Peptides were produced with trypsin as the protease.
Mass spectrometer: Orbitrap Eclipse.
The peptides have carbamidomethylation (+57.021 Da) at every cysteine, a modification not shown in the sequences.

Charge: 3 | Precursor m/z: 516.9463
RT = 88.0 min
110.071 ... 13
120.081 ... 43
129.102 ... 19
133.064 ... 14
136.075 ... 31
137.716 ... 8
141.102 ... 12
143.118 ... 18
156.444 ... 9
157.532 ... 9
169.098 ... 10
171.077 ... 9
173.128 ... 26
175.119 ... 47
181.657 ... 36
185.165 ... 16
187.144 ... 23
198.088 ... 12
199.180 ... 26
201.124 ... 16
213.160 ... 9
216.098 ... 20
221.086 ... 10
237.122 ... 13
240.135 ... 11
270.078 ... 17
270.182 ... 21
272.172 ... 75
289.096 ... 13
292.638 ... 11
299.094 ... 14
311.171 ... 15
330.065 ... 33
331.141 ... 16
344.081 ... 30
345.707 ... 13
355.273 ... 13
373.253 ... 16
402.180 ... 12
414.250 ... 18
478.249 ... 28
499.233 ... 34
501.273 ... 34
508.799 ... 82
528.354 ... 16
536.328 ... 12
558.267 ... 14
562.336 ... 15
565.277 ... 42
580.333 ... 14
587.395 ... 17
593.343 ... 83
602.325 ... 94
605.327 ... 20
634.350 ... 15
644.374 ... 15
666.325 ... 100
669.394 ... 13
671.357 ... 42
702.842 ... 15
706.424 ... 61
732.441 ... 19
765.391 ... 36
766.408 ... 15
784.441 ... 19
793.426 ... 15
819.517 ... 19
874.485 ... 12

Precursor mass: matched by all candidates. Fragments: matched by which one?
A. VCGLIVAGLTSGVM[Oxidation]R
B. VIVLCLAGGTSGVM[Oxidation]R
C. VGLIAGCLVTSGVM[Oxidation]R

C; VGLIAGCLVTSGVM[Oxidation]R.

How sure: 99%
Peak annotations:
y_1 +R	175.119
y_4 +GVM[Oxidation]	478.249
y_5 +S	565.277
y_6 +T	666.325
y_7 +V	765.391
b_3 +VGL	270.182
b_7	671.357
b_8 +L	784.441
y_4-64	414.250
y_6-64	602.325
a_2	129.102
internal AGC	289.096
internal IAGC	402.180